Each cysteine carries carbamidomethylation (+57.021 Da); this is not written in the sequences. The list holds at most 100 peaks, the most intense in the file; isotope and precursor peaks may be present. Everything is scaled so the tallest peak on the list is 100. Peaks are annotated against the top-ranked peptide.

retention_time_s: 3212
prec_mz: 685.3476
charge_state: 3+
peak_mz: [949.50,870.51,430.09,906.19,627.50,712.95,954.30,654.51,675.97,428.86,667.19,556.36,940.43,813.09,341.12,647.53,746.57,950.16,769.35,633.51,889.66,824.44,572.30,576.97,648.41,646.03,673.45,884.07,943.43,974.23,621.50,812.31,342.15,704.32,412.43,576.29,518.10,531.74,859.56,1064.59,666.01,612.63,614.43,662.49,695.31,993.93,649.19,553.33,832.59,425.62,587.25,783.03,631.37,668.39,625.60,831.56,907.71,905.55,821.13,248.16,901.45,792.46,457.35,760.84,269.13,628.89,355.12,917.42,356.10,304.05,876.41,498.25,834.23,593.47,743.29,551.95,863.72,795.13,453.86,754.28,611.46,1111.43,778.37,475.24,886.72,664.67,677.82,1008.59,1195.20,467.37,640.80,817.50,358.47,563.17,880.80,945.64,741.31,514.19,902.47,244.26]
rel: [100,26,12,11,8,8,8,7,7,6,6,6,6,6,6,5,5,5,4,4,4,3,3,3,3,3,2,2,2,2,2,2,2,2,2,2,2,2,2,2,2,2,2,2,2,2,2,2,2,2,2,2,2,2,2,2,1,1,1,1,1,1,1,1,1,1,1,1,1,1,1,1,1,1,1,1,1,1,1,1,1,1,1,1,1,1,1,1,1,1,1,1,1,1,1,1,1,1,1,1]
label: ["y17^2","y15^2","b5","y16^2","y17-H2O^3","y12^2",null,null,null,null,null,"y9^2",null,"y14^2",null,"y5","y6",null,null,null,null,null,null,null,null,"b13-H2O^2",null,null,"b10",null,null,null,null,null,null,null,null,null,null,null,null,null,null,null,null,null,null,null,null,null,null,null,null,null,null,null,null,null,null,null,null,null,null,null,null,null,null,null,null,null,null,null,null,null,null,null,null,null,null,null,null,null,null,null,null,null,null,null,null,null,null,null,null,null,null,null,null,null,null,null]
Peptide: GVSADSIEALHDLVEEIEK, almost certain
Elemental formula: C88H144N22O34; Theoretical neutral mass: 2053.0215 Da; Intensity explained: 51%; Backbone bonds with an ion: 8 of 18; Neutral mass: 2053.021 Da; Termini: one end was not made by the enzyme

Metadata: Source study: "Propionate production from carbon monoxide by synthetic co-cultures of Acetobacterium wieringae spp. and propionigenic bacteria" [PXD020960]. Organisms in this study: Acetobacterium wieringae and Anaerotignum neopropionicum DSM 3847. Recorded for this sample: strain: Acetobacterium wieringae strain JM + Anaerotignum neopropionicum DSM 3847; material: cell pellet; treatment: carbon monoxide with 20 mM acetate; medium: basal medium with 1 mM formate, 0.1 g/L yeast extract, 20 mM acetate, CO/N2/CO2 (50:30:20) headspace; time: day 15; extract: SDS lysate, in-gel trypsin digest; fraction: gel slice 1. For digestion, trypsin was used. Setup: LTQ Orbitrap, CID. MS2 resolution: low (0.5 m/z tolerance).